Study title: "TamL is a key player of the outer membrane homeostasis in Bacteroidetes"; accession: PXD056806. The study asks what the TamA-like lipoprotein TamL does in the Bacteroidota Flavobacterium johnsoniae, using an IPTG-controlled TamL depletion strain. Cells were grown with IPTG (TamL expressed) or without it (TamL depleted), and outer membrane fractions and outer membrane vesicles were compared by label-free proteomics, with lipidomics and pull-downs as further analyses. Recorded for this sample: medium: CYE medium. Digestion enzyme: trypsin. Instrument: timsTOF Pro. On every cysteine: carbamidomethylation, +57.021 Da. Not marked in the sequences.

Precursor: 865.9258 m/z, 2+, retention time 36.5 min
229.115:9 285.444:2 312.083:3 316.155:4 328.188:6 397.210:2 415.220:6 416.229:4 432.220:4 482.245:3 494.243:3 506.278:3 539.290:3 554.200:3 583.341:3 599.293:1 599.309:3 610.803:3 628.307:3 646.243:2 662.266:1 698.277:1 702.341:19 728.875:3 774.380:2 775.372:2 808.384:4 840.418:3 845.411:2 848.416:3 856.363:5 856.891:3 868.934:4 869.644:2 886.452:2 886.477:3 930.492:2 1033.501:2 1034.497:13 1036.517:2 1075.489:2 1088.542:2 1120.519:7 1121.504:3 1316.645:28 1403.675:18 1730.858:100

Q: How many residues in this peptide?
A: It has 16 residues.

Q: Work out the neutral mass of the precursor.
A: The expression (m/z − 1.00728) × 2 evaluates to 1729.837 Da.

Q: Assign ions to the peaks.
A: {"parent": 1730.858, "y12": 1316.645, "y13 2+": 702.341, "y13": 1403.675, "b2": 229.115, "y10": 1120.519, "b3": 328.188, "b4": 415.220, "y3": 432.220, "y5-NH3": 628.307, "y6": 774.380, "b9": 886.452, "y7": 845.411, "b4-H2O": 397.210, "y9": 1033.501}

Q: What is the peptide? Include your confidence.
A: VEVSPVSSTAENVEQR
Confidence in the match: 99%

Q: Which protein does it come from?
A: DEAD-box ATP-dependent RNA helicase RhpA (BKM63_22050, A0A1J7CDB9), residues 208 to 223 (other genes whose proteins hold it: 1).

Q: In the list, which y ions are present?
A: y3, y6, y7, y9, y10, y12 and y13.

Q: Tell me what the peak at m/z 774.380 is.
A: Assignment for m/z 774.380: y6, i.e. the last 6 residues (ENVEQR), charge 1+.